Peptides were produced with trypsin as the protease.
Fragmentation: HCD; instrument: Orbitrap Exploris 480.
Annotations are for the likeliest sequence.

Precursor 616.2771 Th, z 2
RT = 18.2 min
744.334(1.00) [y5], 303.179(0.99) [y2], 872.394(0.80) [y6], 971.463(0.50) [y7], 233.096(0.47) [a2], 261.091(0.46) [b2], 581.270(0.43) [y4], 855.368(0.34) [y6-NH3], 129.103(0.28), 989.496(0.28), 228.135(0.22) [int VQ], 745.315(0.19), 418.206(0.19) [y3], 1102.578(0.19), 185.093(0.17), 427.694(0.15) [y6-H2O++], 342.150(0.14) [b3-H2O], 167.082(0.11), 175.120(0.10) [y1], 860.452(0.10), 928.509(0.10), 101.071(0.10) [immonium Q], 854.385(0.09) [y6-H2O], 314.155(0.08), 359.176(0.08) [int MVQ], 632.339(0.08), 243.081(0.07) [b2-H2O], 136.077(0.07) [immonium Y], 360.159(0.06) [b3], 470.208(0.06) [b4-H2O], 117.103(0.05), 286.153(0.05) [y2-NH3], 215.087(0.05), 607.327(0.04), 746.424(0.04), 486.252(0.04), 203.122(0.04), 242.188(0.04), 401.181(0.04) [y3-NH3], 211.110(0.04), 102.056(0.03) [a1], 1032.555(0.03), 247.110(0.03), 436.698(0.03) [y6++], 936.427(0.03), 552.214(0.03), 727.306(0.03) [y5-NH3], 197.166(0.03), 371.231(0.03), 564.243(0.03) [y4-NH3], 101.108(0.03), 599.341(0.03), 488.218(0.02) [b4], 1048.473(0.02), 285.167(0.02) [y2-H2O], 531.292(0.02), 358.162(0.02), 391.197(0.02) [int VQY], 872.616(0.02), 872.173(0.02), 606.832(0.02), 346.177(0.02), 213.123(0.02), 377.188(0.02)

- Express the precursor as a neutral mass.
  Computed: 1230.540 Da. Method: (m/z − 1.00728) × 2.

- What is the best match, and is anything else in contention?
  EMVQYYDQR
Reliability: high, 99%
Likely also present: KLEDLTIDQR (2+, m/z 615.84): b2 242.188, b3 371.231, y4 531.292, b5 599.341, y5 632.339, y7 860.452, b8 928.509, y8 989.496, y9 1102.578